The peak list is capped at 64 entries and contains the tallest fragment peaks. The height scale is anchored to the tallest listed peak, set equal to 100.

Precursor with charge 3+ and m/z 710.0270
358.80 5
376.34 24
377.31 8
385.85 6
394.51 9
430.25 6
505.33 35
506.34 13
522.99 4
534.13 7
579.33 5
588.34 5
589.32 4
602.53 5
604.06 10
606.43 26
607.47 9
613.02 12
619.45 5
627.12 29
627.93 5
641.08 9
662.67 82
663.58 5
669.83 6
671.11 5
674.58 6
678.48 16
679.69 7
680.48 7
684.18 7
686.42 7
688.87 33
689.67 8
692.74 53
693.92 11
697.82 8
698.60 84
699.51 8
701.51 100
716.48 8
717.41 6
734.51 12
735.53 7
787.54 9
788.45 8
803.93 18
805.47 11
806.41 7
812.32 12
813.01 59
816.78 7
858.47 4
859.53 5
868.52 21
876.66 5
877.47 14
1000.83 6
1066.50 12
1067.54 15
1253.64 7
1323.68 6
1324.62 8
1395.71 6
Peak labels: y1 +K[+229.1629] 376.34; y2 +E 505.33; y3 +T 606.43; y4 +Q 734.51; y5 +A 805.47; y6 +A 876.66; b7 1066.50; b8++ +W 627.12; b9 +A 1323.68; b9++ 662.67; b10++ +A 697.82; b12++ +QT 812.32; y3-H2O 588.34; y4-H2O 716.48; y5-H2O 787.54; y6-H2O 858.47; y6-NH3 859.53; y7-H2O++ 522.99; b10-H2O++ 688.87; y1 iso1 377.31; y2 iso1 506.34; y3 iso1 607.47; y5 iso1 806.41
Ranking: {"[+229.1629]-VDDYSQEWAAQTEK[+229.1629]": "99%"}
Mods: a TMT 6/10/11-plex tag on the N-terminus and a TMT 6/10/11-plex tag on K14
Matched intensity: 38%
Bonds covered: 7 of 13
Taxon: Homo sapiens
Precursor neutral mass: 2127.059 Da

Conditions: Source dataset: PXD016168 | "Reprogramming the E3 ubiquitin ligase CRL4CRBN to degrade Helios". Species sampled: Homo sapiens. Conditions of this sample: run type: fraction series; strain: Jurkat; material: cells; health: T-cell acute lymphoblastic leukemia cell line; time: 4 hours; tmt channels: vehicle (DMSO) x3, ALV1 1 µM, ALV2 1 µM; fraction: 24. Digestion enzyme: trypsin. Data were collected with CID fragmentation on Orbitrap Fusion Lumos. The fragment scans are low resolution (about ±0.5 m/z).